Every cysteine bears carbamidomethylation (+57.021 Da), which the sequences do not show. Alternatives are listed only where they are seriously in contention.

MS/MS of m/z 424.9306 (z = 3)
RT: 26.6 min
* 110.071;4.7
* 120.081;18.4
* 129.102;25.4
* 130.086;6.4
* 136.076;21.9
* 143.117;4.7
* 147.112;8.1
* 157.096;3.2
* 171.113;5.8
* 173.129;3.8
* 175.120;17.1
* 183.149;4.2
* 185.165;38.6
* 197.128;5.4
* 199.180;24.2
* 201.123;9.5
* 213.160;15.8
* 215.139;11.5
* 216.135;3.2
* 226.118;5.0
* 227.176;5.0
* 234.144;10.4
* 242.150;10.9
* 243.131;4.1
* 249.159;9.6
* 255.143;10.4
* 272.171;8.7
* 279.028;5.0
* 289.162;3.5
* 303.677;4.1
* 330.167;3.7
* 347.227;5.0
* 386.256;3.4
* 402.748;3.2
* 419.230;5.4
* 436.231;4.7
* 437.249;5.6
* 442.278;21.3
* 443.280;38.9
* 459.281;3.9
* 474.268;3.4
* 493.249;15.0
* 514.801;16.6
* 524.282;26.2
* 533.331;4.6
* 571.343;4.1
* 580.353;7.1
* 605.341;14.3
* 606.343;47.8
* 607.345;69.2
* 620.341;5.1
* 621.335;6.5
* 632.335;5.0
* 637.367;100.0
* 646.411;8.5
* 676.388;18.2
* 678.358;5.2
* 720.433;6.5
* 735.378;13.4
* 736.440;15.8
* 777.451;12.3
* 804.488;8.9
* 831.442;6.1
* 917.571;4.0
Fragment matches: y1 at 147.112, y2 at 234.144, y3 at 347.227, y6 at 676.388, y7 at 804.488, y7++ at 402.748, y8 at 917.571, y8++ at 459.281, y10++ at 580.353, b2 at 227.176, y1-H2O at 129.102, y1-NH3 at 130.086, y2-H2O at 216.135, y4-NH3 at 443.280, y5-H2O at 571.343, y9-H2O++ at 514.801, a2 at 199.180, int SEI at 330.167
Proposed sequence: IIELKSEILSK
Conf.: 99%
PTMs: none; Chemical formula: C58H105N13O18; Mass error: -0.1 ppm; Share of listed intensity explained: 24%; Measured neutral mass: 1271.770 Da; Stretches of unproven order: S6-I8

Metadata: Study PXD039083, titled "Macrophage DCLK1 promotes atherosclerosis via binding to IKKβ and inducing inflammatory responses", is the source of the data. Taxonomy: Homo sapiens. Digested with trypsin. The peptide ions were fragmented by HCD; the mass spectrometer was Q Exactive Plus.